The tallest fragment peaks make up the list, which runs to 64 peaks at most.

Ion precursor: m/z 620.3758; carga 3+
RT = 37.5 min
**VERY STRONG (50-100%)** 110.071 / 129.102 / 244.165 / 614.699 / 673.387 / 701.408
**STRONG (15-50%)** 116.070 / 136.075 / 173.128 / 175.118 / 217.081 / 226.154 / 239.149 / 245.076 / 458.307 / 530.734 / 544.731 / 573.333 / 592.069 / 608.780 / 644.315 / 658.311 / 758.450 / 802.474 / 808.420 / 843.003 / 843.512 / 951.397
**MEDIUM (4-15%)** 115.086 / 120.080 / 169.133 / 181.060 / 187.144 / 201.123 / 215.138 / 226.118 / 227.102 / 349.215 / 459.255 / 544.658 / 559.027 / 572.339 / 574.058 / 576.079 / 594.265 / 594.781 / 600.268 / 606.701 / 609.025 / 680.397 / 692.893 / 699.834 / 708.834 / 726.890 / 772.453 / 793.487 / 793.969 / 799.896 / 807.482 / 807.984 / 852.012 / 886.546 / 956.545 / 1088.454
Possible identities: {"VRVWRYLKGKDLVAR": "99%"}
Molecular formula: C86H143N27O19 | Mass error: +0.1 ppm | Bond coverage: 8 of 14 | Protein match: Agrin (AGRN, O00468) | Protein positions: 68-82 | Taxon: Homo sapiens | Order not fixed by the main ion series: V1-R2, V3-R5, Y6-L7, G9-K10, L12-V13
Assignments:
175.118,y1
458.307,y4
573.333,y5
758.450,y7
886.546,y8
802.474,y13++
349.215,b5++
701.408,b11++
807.482,b13++
843.003,b14++
239.149,b2-NH3
120.080,b2-NH3++
680.397,b5-NH3
956.545,b7-NH3
692.893,b11-NH3++
614.699,p-NH3+++
136.075,immonium Y
807.984,b13++ iso1
Likely co-fragmented peptide: DEYACRVNHVTLSQPK, 3+, precursor 620.64. Ions: y2 244.165, b2 245.076, y4 459.255, y5 572.339, y6 673.387, y7 772.453, b8 951.397, b9 1088.454

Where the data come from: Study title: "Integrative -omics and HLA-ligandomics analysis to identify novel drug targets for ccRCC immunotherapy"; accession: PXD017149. Organism: Homo sapiens. Conditions of this sample: material: tumor tissue; clinical group: clear cell renal cell carcinoma; extract: HLA class II peptides (Tü39 and L243 immunoprecipitation). No protease step here; the peptides were measured undigested. How were the spectra acquired? On LTQ Orbitrap, using HCD.